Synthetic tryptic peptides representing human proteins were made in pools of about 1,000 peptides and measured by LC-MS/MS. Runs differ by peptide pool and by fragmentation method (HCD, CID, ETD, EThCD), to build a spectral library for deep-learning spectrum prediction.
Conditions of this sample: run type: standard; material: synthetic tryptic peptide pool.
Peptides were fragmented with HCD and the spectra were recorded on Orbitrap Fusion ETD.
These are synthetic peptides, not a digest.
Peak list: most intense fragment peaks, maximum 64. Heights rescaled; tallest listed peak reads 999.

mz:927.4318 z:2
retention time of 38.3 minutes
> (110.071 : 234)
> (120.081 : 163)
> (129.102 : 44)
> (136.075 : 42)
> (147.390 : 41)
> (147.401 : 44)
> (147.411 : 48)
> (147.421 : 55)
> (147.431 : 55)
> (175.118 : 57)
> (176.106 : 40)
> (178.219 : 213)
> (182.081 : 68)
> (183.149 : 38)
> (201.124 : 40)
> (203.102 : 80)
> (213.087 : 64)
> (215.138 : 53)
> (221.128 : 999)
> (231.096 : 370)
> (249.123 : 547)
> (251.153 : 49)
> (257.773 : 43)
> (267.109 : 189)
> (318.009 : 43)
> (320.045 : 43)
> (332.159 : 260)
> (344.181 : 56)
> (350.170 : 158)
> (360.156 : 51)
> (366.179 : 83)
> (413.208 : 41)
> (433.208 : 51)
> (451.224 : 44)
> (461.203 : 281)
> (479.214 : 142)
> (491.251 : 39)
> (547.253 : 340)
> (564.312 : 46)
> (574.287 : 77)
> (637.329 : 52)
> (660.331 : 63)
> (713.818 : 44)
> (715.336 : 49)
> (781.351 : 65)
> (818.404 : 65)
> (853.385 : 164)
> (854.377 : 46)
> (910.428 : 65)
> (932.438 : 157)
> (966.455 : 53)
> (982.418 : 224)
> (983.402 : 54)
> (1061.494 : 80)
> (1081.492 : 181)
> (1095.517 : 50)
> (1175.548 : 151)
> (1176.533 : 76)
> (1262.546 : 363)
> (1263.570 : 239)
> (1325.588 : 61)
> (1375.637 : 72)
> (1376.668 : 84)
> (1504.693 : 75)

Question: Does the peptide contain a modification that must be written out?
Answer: None to report.

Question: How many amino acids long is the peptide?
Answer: A total of 16 residues.

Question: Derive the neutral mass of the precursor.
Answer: 1852.849 Da = 2 × (m/z − 1.00728).

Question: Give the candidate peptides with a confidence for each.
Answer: TFTELSNENSALHEVY, probability 0.99

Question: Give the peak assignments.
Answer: 110.071: imm H, 120.081: imm F, 136.075: imm Y, 182.081: y1, 201.124: int LS, 203.102: int TE-CO, 213.087: int TE-H2O, 221.128: a2, 231.096: int TE, 249.123: b2, 251.153: int LH, 267.109: int HE, 332.159: b3-H2O, 344.181: int TEL, 350.170: b3, 366.179: int HEV, 451.224: a4, 461.203: b4-H2O, 479.214: b4, 491.251: int FTEL, 547.253: y4, 574.287: b5-H2O, 660.331: y5, 818.404: y7, 932.438: y8, 1061.494: y9, 1175.548: y10, 1176.533: b11-H2O, 1262.546: y11, 1263.570: y11 M+1, 1375.637: y12, 1504.693: y13

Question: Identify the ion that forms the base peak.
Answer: At m/z 221.128 the ion is a2, which denotes the first 2 residues (TF), charge 1+, minus CO.

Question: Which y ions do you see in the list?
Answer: y1, y4, y5, y7, y8, y9, y10, y11, y12 and y13.

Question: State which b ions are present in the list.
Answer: b2, b3 and b4.